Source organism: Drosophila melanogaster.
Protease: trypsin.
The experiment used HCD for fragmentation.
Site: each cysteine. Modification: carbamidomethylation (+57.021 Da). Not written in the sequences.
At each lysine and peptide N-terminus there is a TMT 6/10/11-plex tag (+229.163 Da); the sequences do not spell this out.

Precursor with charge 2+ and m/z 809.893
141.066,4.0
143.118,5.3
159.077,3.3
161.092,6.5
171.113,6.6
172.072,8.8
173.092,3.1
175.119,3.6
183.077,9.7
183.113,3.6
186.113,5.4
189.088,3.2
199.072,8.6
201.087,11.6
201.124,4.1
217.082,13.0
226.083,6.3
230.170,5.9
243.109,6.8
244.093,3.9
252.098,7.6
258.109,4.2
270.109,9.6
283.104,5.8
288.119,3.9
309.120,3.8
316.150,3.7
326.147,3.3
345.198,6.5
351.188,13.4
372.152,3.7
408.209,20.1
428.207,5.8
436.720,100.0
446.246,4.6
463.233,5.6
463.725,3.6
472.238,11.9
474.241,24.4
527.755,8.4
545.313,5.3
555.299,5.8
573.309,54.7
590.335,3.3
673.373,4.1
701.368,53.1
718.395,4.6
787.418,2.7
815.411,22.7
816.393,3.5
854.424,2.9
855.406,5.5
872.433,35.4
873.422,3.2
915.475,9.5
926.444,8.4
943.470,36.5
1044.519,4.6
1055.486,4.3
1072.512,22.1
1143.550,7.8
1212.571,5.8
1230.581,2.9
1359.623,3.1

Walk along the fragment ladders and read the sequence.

The 2+ precursor ion, m/z 809.893, has neutral mass 1617.771 Da.

Starting from a proton (1.007), the b series reads from the N-terminus:
b1 345.198: +344.191 = D with the terminal +229.16
b2 474.241: +129.043 = E
b3 573.309: +99.068 = V
b4 701.368: +128.059 = Q
b5 815.411: +114.043 = N
b6 872.433: +57.022 = G
b7 943.470: +71.037 = A
b8 1072.512: +129.042 = E
b9 1143.550: +71.038 = A
b10 1230.581: +87.031 = S
b11 1359.623: +129.042 = E
Beyond the last b ion, up to the whole peptide (MH+, less water): 241.15 = a gap that may be L/I + Q (this step gives no order)

From these steps alone: DEVQNGAEASE<gap 241.15>.

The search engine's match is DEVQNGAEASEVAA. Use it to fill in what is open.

241.15 = VAA (calculated 241.143)
The whole peptide comes to 1617.768 Da, against 1617.771 measured.

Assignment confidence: confident
Fragment matches: 141.066 AS-H2O internal | 143.118 VA-CO internal | 159.077 AS internal | 161.092 y2 | 171.113 VA internal | 172.072 NG internal | 173.092 AE-CO internal | 183.077 AE-H2O internal | 189.088 SE-CO internal | 199.072 SE-H2O internal | 201.087 AE internal | 217.082 SE internal | 230.170 intact tag | 243.109 QN internal | 258.109 GAE internal | 270.109 EAS-H2O internal | 288.119 EAS internal | 316.150 SEV internal | 345.198 b1 | 372.152 NGAE internal | 446.246 a2 | 474.241 b2 | 545.313 a3 | 555.299 b3-H2O | 573.309 b3 | 673.373 a4 | 701.368 b4 | 787.418 a5 | 815.411 b5 | 854.424 b6-H2O | 855.406 b6-NH3 | 872.433 b6 | 915.475 a7 | 926.444 b7-NH3 | 943.470 b7 | 1044.519 a8 | 1055.486 b8-NH3 | 1072.512 b8 | 1143.550 b9 | 1212.571 b10-H2O | 1230.581 b10 | 1359.623 b11